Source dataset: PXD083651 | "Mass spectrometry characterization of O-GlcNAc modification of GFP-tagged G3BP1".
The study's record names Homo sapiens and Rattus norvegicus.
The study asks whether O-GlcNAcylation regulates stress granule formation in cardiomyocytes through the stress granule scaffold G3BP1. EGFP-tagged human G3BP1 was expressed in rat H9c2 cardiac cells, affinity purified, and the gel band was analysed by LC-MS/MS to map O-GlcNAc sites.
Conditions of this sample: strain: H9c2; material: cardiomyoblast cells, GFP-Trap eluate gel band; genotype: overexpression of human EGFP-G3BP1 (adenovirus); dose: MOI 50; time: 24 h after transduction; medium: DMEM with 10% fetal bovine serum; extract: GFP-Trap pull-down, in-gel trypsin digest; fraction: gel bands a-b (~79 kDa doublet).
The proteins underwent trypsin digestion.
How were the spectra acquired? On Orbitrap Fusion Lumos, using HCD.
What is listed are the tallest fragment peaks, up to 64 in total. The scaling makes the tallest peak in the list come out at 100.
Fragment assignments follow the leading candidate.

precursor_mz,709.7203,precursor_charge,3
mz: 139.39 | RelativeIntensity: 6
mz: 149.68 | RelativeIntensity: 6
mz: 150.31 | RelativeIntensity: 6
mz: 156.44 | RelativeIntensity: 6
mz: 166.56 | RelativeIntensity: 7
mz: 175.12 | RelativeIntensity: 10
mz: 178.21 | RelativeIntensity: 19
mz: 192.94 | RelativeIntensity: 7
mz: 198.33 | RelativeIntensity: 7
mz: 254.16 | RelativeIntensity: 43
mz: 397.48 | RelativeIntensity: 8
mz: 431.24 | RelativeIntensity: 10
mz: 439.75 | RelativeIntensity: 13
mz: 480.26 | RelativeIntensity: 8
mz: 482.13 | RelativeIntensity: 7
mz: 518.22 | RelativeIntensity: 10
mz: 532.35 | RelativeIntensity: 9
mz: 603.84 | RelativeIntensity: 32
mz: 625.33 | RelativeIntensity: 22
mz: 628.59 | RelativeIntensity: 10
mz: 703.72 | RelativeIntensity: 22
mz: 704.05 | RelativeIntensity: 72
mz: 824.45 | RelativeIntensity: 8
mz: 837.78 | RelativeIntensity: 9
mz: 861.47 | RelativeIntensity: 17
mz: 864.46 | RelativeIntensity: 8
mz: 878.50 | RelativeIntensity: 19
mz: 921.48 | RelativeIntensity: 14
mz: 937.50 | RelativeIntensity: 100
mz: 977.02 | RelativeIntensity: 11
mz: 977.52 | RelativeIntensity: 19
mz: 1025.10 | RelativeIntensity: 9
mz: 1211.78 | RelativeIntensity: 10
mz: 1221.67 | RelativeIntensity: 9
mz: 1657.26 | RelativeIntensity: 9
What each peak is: y1 = 175.12 | y7 = 878.50 | y7++ = 439.75 | y10++ = 603.84 | y14++ = 824.45 | y16++ = 937.50 | b2 = 254.16 | b4 = 480.26 | b8 = 921.48 | b11++ = 625.33 | b15++ = 864.46 | b17++ = 977.02 | y7-NH3 = 861.47 | y7-NH3++ = 431.24 | parent-H2O+++ = 703.72 | parent-NH3+++ = 704.05 | b17++ isotope = 977.52
Rank 1: PRPESKPESQIPPQRPQR - 90%
Mods: none
Chemical formula: C91H151N31O28
Error: +2.2 ppm
Matched intensity: 74%
Backbone bonds with an ion: 6 of 17
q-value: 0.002
Protein's organism: Homo sapiens
Cleavage: one end was not made by the enzyme
Residues whose order the peaks leave open: P1-R2, P3-E4, S5-E8, S9-I11, P12-R15, P16-Q17